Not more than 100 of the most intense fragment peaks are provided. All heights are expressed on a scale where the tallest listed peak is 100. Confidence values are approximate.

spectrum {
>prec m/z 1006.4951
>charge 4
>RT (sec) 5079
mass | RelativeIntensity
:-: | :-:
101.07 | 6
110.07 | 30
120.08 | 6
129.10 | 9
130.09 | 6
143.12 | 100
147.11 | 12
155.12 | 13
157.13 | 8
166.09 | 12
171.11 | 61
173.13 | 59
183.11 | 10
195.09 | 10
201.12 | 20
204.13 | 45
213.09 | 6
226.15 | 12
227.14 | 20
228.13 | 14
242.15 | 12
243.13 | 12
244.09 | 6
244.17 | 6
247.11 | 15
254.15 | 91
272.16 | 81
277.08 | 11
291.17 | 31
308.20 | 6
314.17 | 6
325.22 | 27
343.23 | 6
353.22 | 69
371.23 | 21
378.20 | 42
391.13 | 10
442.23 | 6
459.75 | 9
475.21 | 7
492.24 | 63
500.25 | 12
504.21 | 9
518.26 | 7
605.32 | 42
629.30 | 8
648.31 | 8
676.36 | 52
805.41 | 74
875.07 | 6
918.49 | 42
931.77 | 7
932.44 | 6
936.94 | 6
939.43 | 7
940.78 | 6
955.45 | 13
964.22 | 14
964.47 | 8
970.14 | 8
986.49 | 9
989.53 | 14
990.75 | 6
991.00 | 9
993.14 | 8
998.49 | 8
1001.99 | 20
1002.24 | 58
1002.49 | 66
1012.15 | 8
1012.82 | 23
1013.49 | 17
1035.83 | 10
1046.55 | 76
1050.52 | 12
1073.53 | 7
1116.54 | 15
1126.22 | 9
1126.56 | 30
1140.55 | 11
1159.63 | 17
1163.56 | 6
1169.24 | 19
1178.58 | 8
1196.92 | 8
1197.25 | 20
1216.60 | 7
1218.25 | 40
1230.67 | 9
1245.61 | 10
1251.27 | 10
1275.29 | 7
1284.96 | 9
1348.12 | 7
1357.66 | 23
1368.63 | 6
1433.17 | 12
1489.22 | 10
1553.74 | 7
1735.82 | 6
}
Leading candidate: GLTVM(+15.99)ENLLQGHPDIQAVFAHNDEM(+15.99)ALGALEAINSSGK, probability 99%
Formula: C172H276N48O59S2; Error: -0.0 ppm; Share of listed intensity explained: 84%; Stretches of unproven order: G1-L2, N7-L8, G11-H12, P13-A20, N22-M25
Ions assigned:
* 101.07 = imm. Q
* 110.07 = imm. H
* 120.08 = imm. F
* 129.10 = y1-H2O
* 130.09 = y1-NH3
* 143.12 = a2
* 147.11 = y1
* 171.11 = b2
* 173.13 = internal-TV-CO
* 183.11 = internal-TV-H2O
* 195.09 = internal-GH
* 201.12 = internal-TV
* 204.13 = y2
* 213.09 = internal-PD
* 228.13 = internal-NL
* 242.15 = internal-LQ
* 243.13 = internal-LE
* 244.09 = internal-EN
* 244.17 = a3
* 247.11 = internal-VM(+15.99)
* 254.15 = b3-H2O
* 272.16 = b3
* 277.08 = internal-M(+15.99)E
* 291.17 = y3
* 314.17 = internal-ALE
* 343.23 = a4
* 353.22 = b4-H2O
* 371.23 = b4
* 378.20 = y4
* 391.13 = internal-M(+15.99)EN
* 459.75 = y9 2+
* 475.21 = y5-NH3
* 492.24 = y5
* 500.25 = b5-H2O
* 504.21 = internal-M(+15.99)ENL
* 518.26 = b5
* 605.32 = y6
* 629.30 = b6-H2O
* 676.36 = y7
* 805.41 = y8
* 918.49 = y9
* 931.77 = b25 3+
* 936.94 = y18 2+
* 955.45 = b26 3+
* 970.14 = y28 3+
* 989.53 = y10
* 993.14 = b27 3+
* 1001.99 = precursor-H2O 4+
* 1002.24 = precursor-NH3 4+
* 1002.49 = precursor-NH3 4+ isotope
* 1012.15 = b28 3+
* 1012.82 = y29 3+
* 1035.83 = b29 3+
* 1046.55 = y11
* 1050.52 = y30 3+
* 1073.53 = b30 3+
* 1116.54 = b31 3+
* 1126.22 = y32 3+
* 1126.56 = y32 3+ isotope
* 1159.63 = y12
* 1169.24 = y33 3+
* 1218.25 = y34 3+
* 1230.67 = y13
* 1251.27 = y35 3+
* 1284.96 = y36 3+
* 1357.66 = y26 2+
* 1489.22 = b27 2+
* 1735.82 = y17

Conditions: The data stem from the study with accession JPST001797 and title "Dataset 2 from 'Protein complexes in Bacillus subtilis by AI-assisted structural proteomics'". The sample analysed here came from Bacillus subtilis subsp. subtilis str. 168. Recorded for this sample: strain: 168; material: cell debris (insoluble fraction); treatment: in-cell crosslinking with DSSO; fraction: SCX 7, SEC 7. The protease used was trypsin. Which instrument? Q Exactive HF.